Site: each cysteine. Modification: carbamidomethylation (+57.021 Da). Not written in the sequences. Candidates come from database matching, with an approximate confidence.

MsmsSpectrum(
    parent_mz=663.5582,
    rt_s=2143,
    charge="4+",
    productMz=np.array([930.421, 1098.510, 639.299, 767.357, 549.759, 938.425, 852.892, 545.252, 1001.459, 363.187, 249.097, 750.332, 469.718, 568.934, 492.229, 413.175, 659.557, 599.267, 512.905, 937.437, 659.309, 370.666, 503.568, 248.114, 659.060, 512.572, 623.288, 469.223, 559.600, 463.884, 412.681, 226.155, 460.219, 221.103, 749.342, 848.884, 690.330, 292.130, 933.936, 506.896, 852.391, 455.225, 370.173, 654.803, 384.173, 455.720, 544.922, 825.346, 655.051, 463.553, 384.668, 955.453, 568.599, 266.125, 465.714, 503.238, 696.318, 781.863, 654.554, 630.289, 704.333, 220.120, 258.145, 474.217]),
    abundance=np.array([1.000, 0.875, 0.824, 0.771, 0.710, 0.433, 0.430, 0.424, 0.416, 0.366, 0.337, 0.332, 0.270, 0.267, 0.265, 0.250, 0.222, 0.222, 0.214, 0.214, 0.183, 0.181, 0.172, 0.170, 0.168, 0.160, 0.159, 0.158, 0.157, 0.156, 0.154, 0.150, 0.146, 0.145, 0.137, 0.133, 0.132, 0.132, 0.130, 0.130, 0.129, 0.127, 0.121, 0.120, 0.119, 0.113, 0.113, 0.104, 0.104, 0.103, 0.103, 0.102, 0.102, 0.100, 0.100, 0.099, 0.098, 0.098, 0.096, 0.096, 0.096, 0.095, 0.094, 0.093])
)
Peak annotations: PK internal = 226.155; b2-H2O = 248.114; b2-NH3 = 249.097; y2-H2O = 258.145; b2 = 266.125; YQ internal = 292.130; y3 = 363.187; b7-H2O(2+) = 384.173; b8-H2O(2+) = 412.681; b8-NH3(2+) = 413.175; PAYQ internal = 460.219; y7(2+) = 465.714; b9-H2O(2+) = 469.223; b9-NH3(2+) = 469.718; y4-H2O = 474.217; y4 = 492.229; y9(2+) = 549.759; PKDEE internal = 599.267; y5 = 639.299; parent-H2O(4+) = 659.060; parent-H2O(4+)+i = 659.309; parent-H2O(4+)+2i = 659.557; PKDEEP internal = 696.318; y6-H2O = 749.342; y6-NH3 = 750.332; y6 = 767.357; b8-NH3 = 825.346; y14(2+) = 848.884; b16-H2O(2+) = 852.391; b16-NH3(2+) = 852.892; y7 = 930.421; y16(2+) = 933.936; b9-H2O = 937.437; b9-NH3 = 938.425; b9 = 955.453; y8 = 1001.459; y9 = 1098.510
Best hit: QHTSHGHGLPKDEEPAYQFESEK
Match probability: 90%
PTMs: none
Precursor mass error: -0.4 ppm
Matched intensity: 73%
Bond coverage: 10 of 22
Source protein: Uncharacterized protein (RvY_16112, A0A1D1VYP7)
Order not fixed by the main ion series: Q1-H2, T3-H7, G8-L9, P10-E14, S21-K23

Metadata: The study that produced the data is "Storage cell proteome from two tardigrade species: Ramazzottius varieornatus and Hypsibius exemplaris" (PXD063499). The study covers Ramazzottius varieornatus and Hypsibius exemplaris. Sample conditions: material: storage cells; treatment: starved 48 h. Protein cleavage by trypsin. The spectra come from Orbitrap Exploris 480, and fragmentation was by HCD.